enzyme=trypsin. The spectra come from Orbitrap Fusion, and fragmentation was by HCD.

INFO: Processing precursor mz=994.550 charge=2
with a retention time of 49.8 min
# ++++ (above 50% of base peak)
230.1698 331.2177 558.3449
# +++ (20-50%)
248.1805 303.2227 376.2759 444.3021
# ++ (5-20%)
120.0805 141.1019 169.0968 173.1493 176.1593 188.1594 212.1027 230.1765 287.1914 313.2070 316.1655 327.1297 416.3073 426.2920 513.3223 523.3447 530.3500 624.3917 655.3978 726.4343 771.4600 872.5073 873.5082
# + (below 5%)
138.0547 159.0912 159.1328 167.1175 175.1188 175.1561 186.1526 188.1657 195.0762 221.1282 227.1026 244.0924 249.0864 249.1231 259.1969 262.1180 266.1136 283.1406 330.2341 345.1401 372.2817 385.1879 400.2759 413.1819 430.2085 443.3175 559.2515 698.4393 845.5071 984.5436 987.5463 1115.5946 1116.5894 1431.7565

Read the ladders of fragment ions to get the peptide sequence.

Neutral precursor mass: 1987.085 Da, from m/z 994.550 at charge 2+.

y series, reading in from the C-terminus, initial value water plus a proton (19.018):
y1 376.2759: +357.2581 = K(+229.16)
y2 523.3447: +147.0688 = F
y3 624.3917: +101.0470 = T
y4 771.4600: +147.0683 = F
y5 872.5073: +101.0473 = T
y7 1115.5946: +243.0873 = possibly D + Q, or E + N, or G + W (order not shown)
Step from the final y ion to the whole peptide (MH+): 872.50 = an open gap

b ladder (N-terminus first), start = proton (1.007):
b1 331.2177: +330.2104 = T with the terminal +229.16
b2 444.3021: +113.0844 = L/I
b3 558.3449: +114.0428 = N
b4 655.3978: +97.0529 = P
b5 726.4343: +71.0365 = A
b6 873.5082: +147.0739 = F
b7 987.5463: +114.0381 = N
b8 1116.5894: +129.0431 = E

The match is (tmt)-TLNPAFNETFTFK(tmt) (calculated mass 1987.082 Da). The ladders do not distinguish L from I.

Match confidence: 99%
Peak annotations: 120.0805 Imm-F; 141.1019 int. PA-28; 169.0968 int. PA; 212.1027 int. NP; 221.1282 int. TF-28; 230.1698 whole tag; 244.0924 int. NE; 249.1231 int. TF; 262.1180 int. FN; 283.1406 int. NPA; 303.2227 a(1); 316.1655 int. PAF; 327.1297 int. NET-18; 331.2177 b(1); 345.1401 int. NET; 376.2759 y(1); 416.3073 a(2); 426.2920 b(2)-18; 430.2085 int. NPAF; 444.3021 b(2); 523.3447 y(2); 530.3500 a(3); 558.3449 b(3); 559.2515 int. PAFNE; 624.3917 y(3); 655.3978 b(4); 698.4393 a(5); 726.4343 b(5); 771.4600 y(4); 845.5071 a(6); 872.5073 y(5); 873.5082 b(6); 987.5463 b(7); 1115.5946 y(7); 1116.5894 b(8)